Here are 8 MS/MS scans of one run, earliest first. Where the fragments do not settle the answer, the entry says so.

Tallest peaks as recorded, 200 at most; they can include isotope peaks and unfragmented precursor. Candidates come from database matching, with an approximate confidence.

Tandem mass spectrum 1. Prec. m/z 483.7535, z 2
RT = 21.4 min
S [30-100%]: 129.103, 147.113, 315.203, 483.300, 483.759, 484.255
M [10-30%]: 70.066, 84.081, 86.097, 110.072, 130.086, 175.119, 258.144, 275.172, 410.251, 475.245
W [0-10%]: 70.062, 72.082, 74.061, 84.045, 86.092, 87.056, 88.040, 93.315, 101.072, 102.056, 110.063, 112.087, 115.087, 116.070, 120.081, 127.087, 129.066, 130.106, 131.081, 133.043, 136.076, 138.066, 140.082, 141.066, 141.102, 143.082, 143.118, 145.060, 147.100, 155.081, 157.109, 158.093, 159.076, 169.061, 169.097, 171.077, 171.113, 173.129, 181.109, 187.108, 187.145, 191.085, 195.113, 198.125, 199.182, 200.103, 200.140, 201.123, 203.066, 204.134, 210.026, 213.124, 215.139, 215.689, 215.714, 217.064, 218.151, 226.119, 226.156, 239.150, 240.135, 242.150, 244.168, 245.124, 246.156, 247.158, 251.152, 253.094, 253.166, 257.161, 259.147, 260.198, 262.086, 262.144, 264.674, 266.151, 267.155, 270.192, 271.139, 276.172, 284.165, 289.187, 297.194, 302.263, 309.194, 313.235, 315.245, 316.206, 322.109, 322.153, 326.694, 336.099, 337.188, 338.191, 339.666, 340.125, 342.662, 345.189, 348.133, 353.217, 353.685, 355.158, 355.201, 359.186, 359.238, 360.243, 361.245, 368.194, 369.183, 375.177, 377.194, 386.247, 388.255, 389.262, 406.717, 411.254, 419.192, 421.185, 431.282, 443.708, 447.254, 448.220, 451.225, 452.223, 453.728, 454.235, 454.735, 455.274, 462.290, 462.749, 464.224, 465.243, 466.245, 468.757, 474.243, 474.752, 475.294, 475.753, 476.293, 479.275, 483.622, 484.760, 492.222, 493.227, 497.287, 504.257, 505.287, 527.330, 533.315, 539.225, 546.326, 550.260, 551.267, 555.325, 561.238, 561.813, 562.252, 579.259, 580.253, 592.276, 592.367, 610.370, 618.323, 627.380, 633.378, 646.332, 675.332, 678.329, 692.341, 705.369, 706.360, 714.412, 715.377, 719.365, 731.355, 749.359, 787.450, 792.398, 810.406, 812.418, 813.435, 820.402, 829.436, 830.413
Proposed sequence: HDSPLQAAK
How sure: 99%
Lower-ranked matches: none in contention
Fragment annotation: y1+ at 147.113; y2+ at 218.151; y3+ at 289.187; y6+ at 627.380; y7+ at 714.412; y8+ at 829.436; b2+ at 253.094; b3+ at 340.125; b5+ at 550.260; b6+ at 678.329; b6++ at 339.666; b7+ at 749.359; b7++ at 375.177; b8+ at 820.402; y1-H2O+ at 129.103; y1-NH3+ at 130.086; y2-H2O+ at 200.140; y2-NH3+ at 201.123; y8-NH3+ at 812.418; y8-NH3++ at 406.717; b3-H2O+ at 322.109; b7-H2O+ at 731.355; a8+ at 792.398; precursor-H2O++ at 474.752; precursor-NH3++ at 475.245; internal QAA at 271.139; imm P at 70.066; imm Q-NH3 at 84.045; imm K-NH3 at 84.081; imm L/I at 86.097; imm D at 88.040; imm Q at 101.072; imm H at 110.072; y1-H2O+ isotope at 130.106

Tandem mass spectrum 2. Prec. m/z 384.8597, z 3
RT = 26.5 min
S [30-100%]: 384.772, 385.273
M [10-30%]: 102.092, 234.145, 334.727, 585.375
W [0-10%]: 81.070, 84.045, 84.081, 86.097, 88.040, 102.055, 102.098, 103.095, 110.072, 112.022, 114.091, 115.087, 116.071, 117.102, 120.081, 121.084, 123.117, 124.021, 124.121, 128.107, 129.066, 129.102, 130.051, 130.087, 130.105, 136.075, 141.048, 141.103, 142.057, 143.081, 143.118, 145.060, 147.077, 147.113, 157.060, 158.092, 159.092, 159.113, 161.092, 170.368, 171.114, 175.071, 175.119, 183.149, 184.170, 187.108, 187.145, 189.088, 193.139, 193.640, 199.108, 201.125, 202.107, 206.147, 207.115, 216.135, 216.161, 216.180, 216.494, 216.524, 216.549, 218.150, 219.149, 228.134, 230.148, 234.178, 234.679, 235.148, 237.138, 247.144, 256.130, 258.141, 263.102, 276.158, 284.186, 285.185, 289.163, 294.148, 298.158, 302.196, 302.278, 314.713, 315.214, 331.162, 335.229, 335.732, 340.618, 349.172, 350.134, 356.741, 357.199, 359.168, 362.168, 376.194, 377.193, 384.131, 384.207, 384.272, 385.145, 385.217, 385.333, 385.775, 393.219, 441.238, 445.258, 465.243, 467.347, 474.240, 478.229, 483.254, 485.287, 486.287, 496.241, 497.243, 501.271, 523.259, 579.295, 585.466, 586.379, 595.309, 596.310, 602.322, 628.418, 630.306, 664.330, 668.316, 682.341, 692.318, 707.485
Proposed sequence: KLDGSEFSNR
How sure: 90%
Lower-ranked matches: none in contention
Fragment annotation: y1+ at 175.119; y2+ at 289.163; y3+ at 376.194; y4+ at 523.259; b5+ at 501.271; b6+ at 630.306; y1-NH3+ at 158.092; y3-NH3+ at 359.168; b4-NH3++ at 199.108; b5-H2O+ at 483.254; imm E-H2O at 84.045; imm K-NH3 at 84.081; imm L/I at 86.097; imm D at 88.040; imm E at 102.055; imm F at 120.081; imm F isotope at 121.084; y3+ isotope at 377.193
Likely interfering peptide: SSVFDSK/2 at m/z 385.19, with y1+ at 147.113; b2+ at 175.071; y2+ at 234.145; y3+ at 349.172; y4+ at 496.241; y5+ at 595.309; y6+ at 682.341

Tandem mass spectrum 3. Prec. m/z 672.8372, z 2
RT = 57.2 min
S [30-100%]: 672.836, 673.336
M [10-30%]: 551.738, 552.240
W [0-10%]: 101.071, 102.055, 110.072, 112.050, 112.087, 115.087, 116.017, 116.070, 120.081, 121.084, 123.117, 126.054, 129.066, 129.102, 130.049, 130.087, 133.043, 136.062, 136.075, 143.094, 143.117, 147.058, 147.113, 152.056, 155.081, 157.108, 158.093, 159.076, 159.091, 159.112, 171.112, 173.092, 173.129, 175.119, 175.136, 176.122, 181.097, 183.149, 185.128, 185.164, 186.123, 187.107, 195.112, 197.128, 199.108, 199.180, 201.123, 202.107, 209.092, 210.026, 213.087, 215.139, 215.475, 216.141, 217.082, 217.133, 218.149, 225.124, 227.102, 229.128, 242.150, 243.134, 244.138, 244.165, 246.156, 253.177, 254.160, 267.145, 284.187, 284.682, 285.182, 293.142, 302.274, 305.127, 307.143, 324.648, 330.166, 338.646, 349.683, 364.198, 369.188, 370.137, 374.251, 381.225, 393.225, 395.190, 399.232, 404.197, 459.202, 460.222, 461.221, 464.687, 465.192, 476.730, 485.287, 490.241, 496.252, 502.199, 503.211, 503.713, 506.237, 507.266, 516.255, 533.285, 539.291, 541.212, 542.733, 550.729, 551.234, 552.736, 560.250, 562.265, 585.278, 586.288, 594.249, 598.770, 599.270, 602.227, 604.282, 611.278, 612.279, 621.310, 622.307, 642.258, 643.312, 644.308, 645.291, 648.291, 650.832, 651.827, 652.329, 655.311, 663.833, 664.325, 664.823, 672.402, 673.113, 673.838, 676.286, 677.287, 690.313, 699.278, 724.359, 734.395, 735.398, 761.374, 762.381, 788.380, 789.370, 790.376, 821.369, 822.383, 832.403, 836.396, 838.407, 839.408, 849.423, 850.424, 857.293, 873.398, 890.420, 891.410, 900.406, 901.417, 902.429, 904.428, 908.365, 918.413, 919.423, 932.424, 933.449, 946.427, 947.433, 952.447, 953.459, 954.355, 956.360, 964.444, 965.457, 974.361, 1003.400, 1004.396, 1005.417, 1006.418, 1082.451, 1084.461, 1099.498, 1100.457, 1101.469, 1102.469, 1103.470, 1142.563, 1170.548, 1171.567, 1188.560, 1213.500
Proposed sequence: (pyro)-QLRDDINNFAR
How sure: 99%
Lower-ranked matches: none in contention
Fragment annotation: y1+ at 175.119; y2+ at 246.156; y3+ at 393.225; y4+ at 507.266; y5+ at 621.310; y6+ at 734.395; y7+ at 849.423; y8+ at 964.444; b2+ at 225.124; b3+ at 381.225; b4+ at 496.252; b5+ at 611.278; b6+ at 724.359; b7+ at 838.407; b8+ at 952.447; b8++ at 476.730; b10+ at 1170.548; y1-H2O+ at 157.108; y1-NH3+ at 158.093; y2-NH3+ at 229.128; y4-NH3+ at 490.241; y5-NH3+ at 604.282; y7-NH3+ at 832.403; y8-H2O+ at 946.427; b3-NH3+ at 364.198; b5-NH3+ at 594.249; b7-NH3+ at 821.369; a2+ at 197.128; a10+ at 1142.563; precursor-H2O++ at 663.833; precursor-NH3++ at 664.325; precursor++ at 672.836; imm Q at 101.071; imm R-NH3 at 112.087; imm F at 120.081; imm F isotope at 121.084; y1+ isotope at 176.122; b5+ isotope at 612.279; precursor-NH3++ isotope at 664.823; precursor++ isotope at 673.336; precursor++ 2nd isotope at 673.838; y6+ isotope at 735.398; b7+ isotope at 839.408; y7+ isotope at 850.424; y8-H2O+ isotope at 947.433; b8+ isotope at 953.459

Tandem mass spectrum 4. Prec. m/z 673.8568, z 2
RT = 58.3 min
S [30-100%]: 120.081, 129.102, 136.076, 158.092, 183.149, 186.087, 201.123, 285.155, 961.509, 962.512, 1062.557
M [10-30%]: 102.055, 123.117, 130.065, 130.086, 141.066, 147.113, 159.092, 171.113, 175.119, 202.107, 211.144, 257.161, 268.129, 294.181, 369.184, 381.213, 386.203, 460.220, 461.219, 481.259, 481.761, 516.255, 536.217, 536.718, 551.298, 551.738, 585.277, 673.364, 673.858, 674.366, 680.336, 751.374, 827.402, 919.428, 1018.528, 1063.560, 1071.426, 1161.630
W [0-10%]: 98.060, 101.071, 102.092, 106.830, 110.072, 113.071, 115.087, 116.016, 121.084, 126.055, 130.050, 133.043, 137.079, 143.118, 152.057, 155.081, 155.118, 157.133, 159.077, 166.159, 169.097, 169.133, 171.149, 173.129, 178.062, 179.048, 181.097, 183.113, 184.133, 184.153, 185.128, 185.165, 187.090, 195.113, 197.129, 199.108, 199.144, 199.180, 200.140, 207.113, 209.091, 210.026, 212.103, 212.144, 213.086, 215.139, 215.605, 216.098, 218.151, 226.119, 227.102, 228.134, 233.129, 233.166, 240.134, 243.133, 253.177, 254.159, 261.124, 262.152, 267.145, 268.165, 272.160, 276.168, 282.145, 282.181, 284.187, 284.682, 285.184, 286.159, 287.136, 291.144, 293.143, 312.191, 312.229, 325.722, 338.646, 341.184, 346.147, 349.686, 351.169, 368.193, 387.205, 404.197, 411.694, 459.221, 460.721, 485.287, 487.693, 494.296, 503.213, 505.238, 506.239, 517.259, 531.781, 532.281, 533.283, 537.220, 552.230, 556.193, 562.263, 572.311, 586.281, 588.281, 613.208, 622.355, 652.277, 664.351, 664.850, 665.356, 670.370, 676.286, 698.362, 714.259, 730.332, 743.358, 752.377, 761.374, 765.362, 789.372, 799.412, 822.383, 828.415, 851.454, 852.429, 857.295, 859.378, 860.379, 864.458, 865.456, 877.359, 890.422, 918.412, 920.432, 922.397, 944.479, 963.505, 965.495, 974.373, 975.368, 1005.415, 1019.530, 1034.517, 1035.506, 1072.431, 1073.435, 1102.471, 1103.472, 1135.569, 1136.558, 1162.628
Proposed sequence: NAVTPLAEFQTR
How sure: 99%
Lower-ranked matches: none in contention
Fragment annotation: y1+ at 175.119; y2+ at 276.168; y4+ at 551.298; y5+ at 680.336; y6+ at 751.374; y7+ at 864.458; y8+ at 961.509; y8++ at 481.259; y9+ at 1062.557; y9++ at 531.781; y10+ at 1161.630; b2+ at 186.087; b3+ at 285.155; b4+ at 386.203; y4-H2O+ at 533.283; y8-NH3+ at 944.479; y10-H2O++ at 572.311; b3-H2O+ at 267.145; b3-NH3+ at 268.129; b4-H2O+ at 368.193; a2+ at 158.092; a3+ at 257.161; precursor-H2O++ at 664.850; precursor++ at 673.858; internal AV-CO at 143.118; internal LA-CO at 157.133; internal AV at 171.113; internal VT-CO at 173.129; internal TP-H2O at 181.097; internal VT-H2O at 183.113; internal PL-CO at 183.149; internal LA at 185.128; internal TP at 199.108; internal VT at 201.123; internal PL at 211.144; internal AVT at 272.160; internal PLA at 282.181; internal TPL-H2O at 294.181; internal TPL at 312.191; imm Q at 101.071; imm E at 102.055; imm F at 120.081; imm F isotope at 121.084; internal PL-CO isotope at 184.153; b2+ isotope at 187.090; b3+ isotope at 286.159; b4+ isotope at 387.205; y8++ isotope at 481.761; y9++ isotope at 532.281; precursor-H2O++ isotope at 665.356; y6+ isotope at 752.377; y7+ isotope at 865.456; y8+ isotope at 962.512; y9+ isotope at 1063.560; y10+ isotope at 1162.628

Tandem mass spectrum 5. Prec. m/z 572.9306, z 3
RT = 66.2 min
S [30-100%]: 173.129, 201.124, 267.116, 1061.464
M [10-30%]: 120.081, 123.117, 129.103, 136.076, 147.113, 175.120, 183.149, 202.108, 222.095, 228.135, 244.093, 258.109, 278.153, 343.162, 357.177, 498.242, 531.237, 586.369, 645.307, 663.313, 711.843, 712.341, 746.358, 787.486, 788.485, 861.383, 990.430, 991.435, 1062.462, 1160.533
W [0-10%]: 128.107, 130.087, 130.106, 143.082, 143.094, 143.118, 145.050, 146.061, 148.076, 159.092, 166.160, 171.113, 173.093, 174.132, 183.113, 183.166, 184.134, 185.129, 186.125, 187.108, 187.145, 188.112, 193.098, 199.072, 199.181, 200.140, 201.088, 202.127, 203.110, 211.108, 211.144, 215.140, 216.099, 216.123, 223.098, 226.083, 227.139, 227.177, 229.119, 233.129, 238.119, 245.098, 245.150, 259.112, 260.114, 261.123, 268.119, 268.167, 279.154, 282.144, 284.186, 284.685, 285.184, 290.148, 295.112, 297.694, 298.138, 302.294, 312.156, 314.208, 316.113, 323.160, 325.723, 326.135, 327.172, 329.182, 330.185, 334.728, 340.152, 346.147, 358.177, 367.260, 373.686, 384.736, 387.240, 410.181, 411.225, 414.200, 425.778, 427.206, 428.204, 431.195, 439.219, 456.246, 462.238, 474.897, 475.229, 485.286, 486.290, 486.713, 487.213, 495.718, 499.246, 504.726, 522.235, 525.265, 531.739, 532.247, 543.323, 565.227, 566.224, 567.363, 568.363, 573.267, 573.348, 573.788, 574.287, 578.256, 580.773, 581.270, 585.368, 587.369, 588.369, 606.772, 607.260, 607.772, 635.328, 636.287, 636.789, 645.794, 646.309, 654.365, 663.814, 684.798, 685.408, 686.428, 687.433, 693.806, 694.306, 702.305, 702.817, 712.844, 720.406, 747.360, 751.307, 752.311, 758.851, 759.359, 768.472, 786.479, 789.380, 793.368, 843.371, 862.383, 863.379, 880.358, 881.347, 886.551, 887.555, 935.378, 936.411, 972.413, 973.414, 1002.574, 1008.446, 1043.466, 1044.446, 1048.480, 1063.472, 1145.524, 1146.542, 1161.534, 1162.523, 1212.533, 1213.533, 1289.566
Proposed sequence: MYPLGFKEWGDDMK
How sure: 99%
Lower-ranked matches: none in contention
Fragment annotation: y1+ at 147.113; y2+ at 278.153; y5+ at 565.227; y6+ at 751.307; y7+ at 880.358; y8+ at 1008.446; y8++ at 504.726; y9++ at 578.256; y10+ at 1212.533; y10++ at 606.772; y11++ at 663.313; y12++ at 711.843; y12+++ at 474.897; y13++ at 793.368; b2+ at 295.112; y1-H2O+ at 129.103; y1-NH3+ at 130.087; y8-H2O+ at 990.430; y8-H2O++ at 495.718; a2+ at 267.116; internal PLG at 268.167; internal GFKE at 462.238; imm F at 120.081; imm Y at 136.076; imm W at 159.092; y1-H2O+ isotope at 130.106; a2+ isotope at 268.119; y2+ isotope at 279.154; y12+++ isotope at 475.229; y11++ isotope at 663.814; y12++ isotope at 712.341; y12++ 2nd isotope at 712.844; y6+ isotope at 752.311; y8-H2O+ isotope at 991.435; y10+ isotope at 1213.533
Likely interfering peptide: SLLNEVAEDTFAHDR/3 at m/z 572.94, with y1+ at 175.120; b2+ at 201.124; y2+ at 290.148; b3+ at 314.208; y3+ at 427.206; y4+ at 498.242; y5+ at 645.307; y6+ at 746.358; y7+ at 861.383; y9+ at 1061.464; y10+ at 1160.533

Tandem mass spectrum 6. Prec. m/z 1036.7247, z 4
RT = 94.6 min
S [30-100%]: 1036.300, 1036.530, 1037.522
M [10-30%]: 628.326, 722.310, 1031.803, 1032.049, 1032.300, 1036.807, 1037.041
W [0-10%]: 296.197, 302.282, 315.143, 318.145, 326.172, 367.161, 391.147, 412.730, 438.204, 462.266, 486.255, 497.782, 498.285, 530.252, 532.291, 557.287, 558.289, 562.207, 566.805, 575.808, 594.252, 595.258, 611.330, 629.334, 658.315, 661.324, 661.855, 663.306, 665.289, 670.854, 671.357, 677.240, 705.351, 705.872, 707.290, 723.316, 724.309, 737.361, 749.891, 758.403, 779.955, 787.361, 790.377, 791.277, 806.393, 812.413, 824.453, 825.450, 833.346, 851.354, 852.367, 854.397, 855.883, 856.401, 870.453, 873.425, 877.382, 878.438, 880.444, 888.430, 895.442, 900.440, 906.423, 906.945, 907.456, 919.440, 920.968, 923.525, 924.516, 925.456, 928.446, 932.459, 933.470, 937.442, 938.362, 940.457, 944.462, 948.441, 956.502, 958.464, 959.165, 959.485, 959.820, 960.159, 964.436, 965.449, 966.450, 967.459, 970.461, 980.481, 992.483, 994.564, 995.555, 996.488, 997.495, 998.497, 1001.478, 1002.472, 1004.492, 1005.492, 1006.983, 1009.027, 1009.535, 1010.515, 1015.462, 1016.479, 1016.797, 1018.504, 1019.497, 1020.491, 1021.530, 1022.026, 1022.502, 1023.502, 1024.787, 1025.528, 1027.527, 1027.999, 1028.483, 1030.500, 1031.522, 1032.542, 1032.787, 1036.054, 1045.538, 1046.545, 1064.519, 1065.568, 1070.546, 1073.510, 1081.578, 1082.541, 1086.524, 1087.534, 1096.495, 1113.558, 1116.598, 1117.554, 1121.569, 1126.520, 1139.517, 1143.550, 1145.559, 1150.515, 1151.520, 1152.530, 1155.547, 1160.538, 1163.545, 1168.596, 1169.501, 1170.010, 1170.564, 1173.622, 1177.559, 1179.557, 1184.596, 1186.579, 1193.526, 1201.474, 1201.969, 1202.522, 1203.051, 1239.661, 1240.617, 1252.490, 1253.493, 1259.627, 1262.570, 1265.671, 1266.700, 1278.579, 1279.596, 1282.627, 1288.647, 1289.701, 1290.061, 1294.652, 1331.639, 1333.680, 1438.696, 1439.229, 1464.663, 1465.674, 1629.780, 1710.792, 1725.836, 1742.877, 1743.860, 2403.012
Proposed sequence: KEEVAAPVVASSATSSDIPDGYEDNFWQWLEGAGNM(ox)EK
How sure: 90%
Lower-ranked matches: none in contention
Fragment annotation: y5+ at 594.252; y6+ at 665.289; y7+ at 722.310; y8+ at 851.354; y9+ at 964.436; y10+ at 1150.515; y11+ at 1278.579; y12+ at 1464.663; b4+ at 486.255; b5+ at 557.287; b6+ at 628.326; b8+ at 824.453; b8++ at 412.730; b9+ at 923.525; b9++ at 462.266; b10+ at 994.564; b10++ at 497.782; b11+ at 1081.578; b12+ at 1168.596; b13+ at 1239.661; b14++ at 670.854; b17+ at 1629.780; b18+ at 1742.877; y5-CH4SO+ at 530.252; y7-CH4SO+ at 658.315; y8-CH4SO+ at 787.361; y8-H2O+ at 833.346; y9-CH4SO+ at 900.440; y10-CH4SO+ at 1086.524; y12-NH3++ at 724.309; y14-H2O++ at 854.397; b11-H2O++ at 532.291; b12-H2O++ at 575.808; b13-H2O++ at 611.330; b14-H2O++ at 661.855; b17-H2O++ at 806.393; b18-NH3+ at 1725.836; b21-H2O++ at 997.495; b23-H2O++ at 1143.550; internal PVV at 296.197; internal DIP at 326.172; internal TSSD at 391.147; internal PDGYED at 677.240; b10++ isotope at 498.285; b5+ isotope at 558.289; y5+ isotope at 595.258; b6+ isotope at 629.334; b14++ isotope at 671.357; y7+ isotope at 723.316; b8+ isotope at 825.450; y10-CH4SO+ isotope at 1087.534; y10+ isotope at 1151.520; y10+ 2nd isotope at 1152.530; y12+ isotope at 1465.674

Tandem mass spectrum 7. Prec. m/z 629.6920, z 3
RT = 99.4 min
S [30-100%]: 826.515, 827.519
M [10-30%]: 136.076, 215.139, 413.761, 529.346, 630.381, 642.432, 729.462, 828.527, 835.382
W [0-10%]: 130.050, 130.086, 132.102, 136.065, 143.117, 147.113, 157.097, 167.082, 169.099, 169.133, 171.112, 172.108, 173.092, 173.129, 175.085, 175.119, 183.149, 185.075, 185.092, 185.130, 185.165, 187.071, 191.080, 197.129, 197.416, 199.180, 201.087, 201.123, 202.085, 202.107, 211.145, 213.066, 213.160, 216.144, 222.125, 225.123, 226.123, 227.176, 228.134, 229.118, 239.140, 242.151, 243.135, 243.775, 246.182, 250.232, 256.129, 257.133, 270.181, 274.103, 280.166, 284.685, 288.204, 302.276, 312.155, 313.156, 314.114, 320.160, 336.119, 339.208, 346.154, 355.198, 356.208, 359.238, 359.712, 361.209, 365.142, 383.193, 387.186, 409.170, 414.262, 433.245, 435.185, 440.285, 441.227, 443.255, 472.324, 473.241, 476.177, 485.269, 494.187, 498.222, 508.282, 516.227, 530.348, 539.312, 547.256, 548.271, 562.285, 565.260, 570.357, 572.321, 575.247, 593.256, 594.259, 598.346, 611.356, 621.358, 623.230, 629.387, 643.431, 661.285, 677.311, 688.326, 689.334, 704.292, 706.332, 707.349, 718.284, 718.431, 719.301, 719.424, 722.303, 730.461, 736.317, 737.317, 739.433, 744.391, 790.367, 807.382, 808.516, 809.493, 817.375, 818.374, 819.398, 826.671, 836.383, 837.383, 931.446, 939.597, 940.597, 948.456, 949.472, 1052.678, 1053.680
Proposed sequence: EISADYGVLIPSLGIALR
How sure: 99%
Lower-ranked matches: none in contention
Fragment annotation: y1+ at 175.119; y2+ at 288.204; y3+ at 359.238; y4+ at 472.324; y5+ at 529.346; y6+ at 642.432; y7+ at 729.462; y8+ at 826.515; y8++ at 413.761; y9+ at 939.597; y10+ at 1052.678; b2+ at 243.135; b5+ at 516.227; b7+ at 736.317; b8+ at 835.382; b9+ at 948.456; y8-NH3+ at 809.493; b2-H2O+ at 225.123; b3-H2O+ at 312.155; b4-H2O+ at 383.193; b5-H2O+ at 498.222; b6-H2O+ at 661.285; b8-H2O+ at 817.375; a2+ at 215.139; internal LG-CO at 143.117; internal GV at 157.097; internal PS-H2O at 167.082; internal LG at 171.112; internal IS-CO at 173.129; internal IP-CO at 183.149; internal PS at 185.092; internal IA at 185.130; internal VL-CO at 185.165; internal AD at 187.071; internal LI-CO at 199.180; internal IS at 201.123; internal IP at 211.145; internal VL at 213.160; internal LI at 227.176; internal GIA at 242.151; internal GVL at 270.181; internal SAD at 274.103; internal YGV at 320.160; internal DYG at 336.119; internal PSLG at 355.198; internal ISAD at 387.186; internal YGVL at 433.245; internal DYGV at 435.185; imm Y at 136.076; a2+ isotope at 216.144; b3-H2O+ isotope at 313.156; y8++ isotope at 414.262; y5+ isotope at 530.348; y6+ isotope at 643.431; y7+ isotope at 730.461; b7+ isotope at 737.317; b8-H2O+ isotope at 818.374; y8+ isotope at 827.519; y8+ 2nd isotope at 828.527; b8+ isotope at 836.383; b8+ 2nd isotope at 837.383; y9+ isotope at 940.597; y10+ isotope at 1053.680

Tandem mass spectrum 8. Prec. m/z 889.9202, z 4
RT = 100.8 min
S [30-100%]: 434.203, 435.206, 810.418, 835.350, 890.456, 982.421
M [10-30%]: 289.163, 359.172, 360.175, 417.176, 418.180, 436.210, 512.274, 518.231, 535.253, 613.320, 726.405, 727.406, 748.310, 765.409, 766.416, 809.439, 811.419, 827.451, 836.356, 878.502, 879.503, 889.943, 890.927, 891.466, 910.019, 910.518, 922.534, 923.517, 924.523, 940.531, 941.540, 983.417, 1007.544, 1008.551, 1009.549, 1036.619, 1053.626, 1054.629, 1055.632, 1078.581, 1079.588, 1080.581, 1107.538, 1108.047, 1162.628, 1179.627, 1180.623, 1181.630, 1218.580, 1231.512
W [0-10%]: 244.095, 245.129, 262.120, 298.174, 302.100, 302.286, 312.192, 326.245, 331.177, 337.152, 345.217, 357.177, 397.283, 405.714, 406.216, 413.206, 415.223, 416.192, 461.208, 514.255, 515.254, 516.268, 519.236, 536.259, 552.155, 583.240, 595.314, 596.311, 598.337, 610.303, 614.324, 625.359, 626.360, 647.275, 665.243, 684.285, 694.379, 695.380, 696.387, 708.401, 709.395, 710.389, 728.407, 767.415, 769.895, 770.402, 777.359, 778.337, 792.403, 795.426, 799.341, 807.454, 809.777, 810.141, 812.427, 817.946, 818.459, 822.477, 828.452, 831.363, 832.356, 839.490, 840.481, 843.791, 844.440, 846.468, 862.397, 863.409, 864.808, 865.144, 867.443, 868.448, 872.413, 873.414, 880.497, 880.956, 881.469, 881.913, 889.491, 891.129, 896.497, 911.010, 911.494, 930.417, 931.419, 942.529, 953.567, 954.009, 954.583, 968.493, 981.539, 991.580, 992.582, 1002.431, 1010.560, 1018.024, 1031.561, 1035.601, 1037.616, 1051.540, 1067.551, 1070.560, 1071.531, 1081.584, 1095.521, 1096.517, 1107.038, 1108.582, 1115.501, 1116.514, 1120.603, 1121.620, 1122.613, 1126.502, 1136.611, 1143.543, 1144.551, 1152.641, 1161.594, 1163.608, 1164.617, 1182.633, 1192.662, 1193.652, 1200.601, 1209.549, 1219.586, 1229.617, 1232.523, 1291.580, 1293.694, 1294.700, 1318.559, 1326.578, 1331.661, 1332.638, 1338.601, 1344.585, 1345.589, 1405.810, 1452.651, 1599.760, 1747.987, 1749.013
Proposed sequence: TPPDTGDFVADDLPFFSTSTNNFFIPDVSHQK
How sure: 60%
Lower-ranked matches: anything else - 40%
Fragment annotation: y5+ at 598.337; y6++ at 357.177; y7+ at 810.418; y7++ at 405.714; y9+ at 1070.560; y11+ at 1331.661; y13+++ at 516.268; y19++ at 1107.038; b7+ at 684.285; b8+ at 831.363; b9+ at 930.417; b12+ at 1231.512; b13+ at 1344.585; y7-H2O+ at 792.403; y10-NH3+ at 1200.601; b13-H2O+ at 1326.578; y7++ isotope at 406.216; y7+ isotope at 811.419; y7+ 2nd isotope at 812.427; b9+ isotope at 931.419; y19++ isotope at 1107.538; y19++ 2nd isotope at 1108.047; b12+ isotope at 1232.523; b13+ isotope at 1345.589
Likely interfering peptide: TPLSDVITILPPKEEIALEATPNFG/3 at m/z 889.15, with b3+ at 312.192; y3+ at 337.152; y4+ at 434.203; b5+ at 514.255; y5+ at 535.253; b6+ at 613.320; b7+ at 726.405; b8+ at 827.451; b9+ at 940.531; b10+ at 1053.626

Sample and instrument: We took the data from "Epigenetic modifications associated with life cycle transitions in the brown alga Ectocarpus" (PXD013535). Source organism: Ectocarpus siliculosus. Experimental condition: strain: Ec32; material: histones from isolated nuclei; extract: acid-extracted histones, SDS-PAGE gel band, protease digest. For digestion, trypsin was used. The fragmentation method was HCD, and the measurements were made on Q Exactive HF-X.